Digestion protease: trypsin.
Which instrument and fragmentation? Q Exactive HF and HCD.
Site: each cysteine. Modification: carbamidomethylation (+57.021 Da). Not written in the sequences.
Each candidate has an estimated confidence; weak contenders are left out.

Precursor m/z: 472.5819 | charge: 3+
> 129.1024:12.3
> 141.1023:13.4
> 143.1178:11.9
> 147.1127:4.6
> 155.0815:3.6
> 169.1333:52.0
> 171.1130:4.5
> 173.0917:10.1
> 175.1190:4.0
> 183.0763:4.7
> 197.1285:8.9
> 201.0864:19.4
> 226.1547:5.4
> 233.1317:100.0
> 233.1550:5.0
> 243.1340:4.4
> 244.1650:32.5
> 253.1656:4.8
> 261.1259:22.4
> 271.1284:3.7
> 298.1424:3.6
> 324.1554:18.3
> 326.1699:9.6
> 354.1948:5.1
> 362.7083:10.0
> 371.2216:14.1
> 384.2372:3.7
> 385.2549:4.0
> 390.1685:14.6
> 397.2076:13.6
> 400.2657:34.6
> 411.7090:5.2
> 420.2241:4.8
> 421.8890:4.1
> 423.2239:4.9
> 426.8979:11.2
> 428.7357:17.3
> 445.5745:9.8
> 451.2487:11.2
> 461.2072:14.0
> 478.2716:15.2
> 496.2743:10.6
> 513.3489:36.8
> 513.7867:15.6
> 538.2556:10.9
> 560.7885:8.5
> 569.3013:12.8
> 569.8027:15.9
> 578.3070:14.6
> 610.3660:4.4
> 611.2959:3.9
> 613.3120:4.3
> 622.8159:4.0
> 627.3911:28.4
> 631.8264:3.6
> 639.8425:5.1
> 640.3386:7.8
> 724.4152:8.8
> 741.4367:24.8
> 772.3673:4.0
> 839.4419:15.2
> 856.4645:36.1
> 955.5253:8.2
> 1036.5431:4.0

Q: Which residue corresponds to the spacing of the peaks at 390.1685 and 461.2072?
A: The gap comes to 71.0387. The residue that fits is alanine (A), residue mass 71.0371.

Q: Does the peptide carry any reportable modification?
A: Yes, it carries oxidation on M1.

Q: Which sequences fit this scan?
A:
1. M(+15.99)IEAVDNNLRPK, confident

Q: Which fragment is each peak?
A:
mz,ion
129.1024,y1-H2O
143.1178,internal-AV-CO
147.1127,y1
171.1130,internal-AV
173.0917,internal-EA-CO
183.0763,internal-EA-H2O
197.1285,b2-CH4SO
201.0864,internal-EA
226.1547,y2-H2O
233.1317,a2
243.1340,internal-IE
244.1650,y2
261.1259,b2
326.1699,b3-CH4SO
362.7083,y6-NH3 2+
371.2216,y6 2+
384.2372,internal-NLR
390.1685,b3
397.2076,b4-CH4SO
400.2657,y3
420.2241,y7-NH3 2+
428.7357,y7 2+
451.2487,precursor-CH4SO 3+
461.2072,b4
478.2716,y8 2+
496.2743,b5-CH4SO
513.3489,y4
513.7867,y9 2+
569.3013,y10-H2O 2+
569.8027,y10-H2O 2+ iso1
578.3070,y10 2+
610.3660,y5-NH3
627.3911,y5
724.4152,y6-NH3
741.4367,y6
839.4419,y7-NH3
856.4645,y7
955.5253,y8